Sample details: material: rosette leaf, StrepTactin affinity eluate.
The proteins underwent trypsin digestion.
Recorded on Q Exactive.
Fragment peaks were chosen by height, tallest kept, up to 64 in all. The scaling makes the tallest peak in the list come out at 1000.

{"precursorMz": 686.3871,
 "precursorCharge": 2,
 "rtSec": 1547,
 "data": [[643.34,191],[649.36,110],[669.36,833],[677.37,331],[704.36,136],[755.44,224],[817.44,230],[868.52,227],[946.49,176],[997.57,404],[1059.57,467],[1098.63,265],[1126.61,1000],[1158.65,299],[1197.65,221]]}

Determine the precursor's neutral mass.
Subtract 1.00728 from the m/z and multiply the result by 2: 1370.760 Da.

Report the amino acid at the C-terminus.
It is arginine (R).

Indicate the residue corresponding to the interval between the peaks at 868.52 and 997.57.
Between the peaks lies a gap of 129.05, matching glutamate (E), for which the residue mass is 129.04.

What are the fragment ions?
y6 704.36, y7 817.44, y8 946.49, y9 1059.57, y10 1158.65, b6 755.44, b7 868.52, b8 997.57, b9 1126.61, b10 1197.65, precursor-H2O^2 677.37

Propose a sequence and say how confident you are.
[Carbamidomethyl]-RVLELSLEEAR (0.85) or none of these (0.15)

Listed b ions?
b6, b7, b8, b9 and b10.

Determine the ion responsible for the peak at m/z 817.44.
The ion at m/z 817.44 is y7, corresponding to the last 7 residues (LSLEEAR), charge 1+.

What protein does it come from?
Chaperone protein ClpC1, chloroplastic (CLPC1, Q9FI56), residues 179 to 189 (not unique: other genes encoding it, 5).

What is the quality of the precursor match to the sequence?
Referenced to the computed m/z of 686.3832, the error is +5.7 ppm.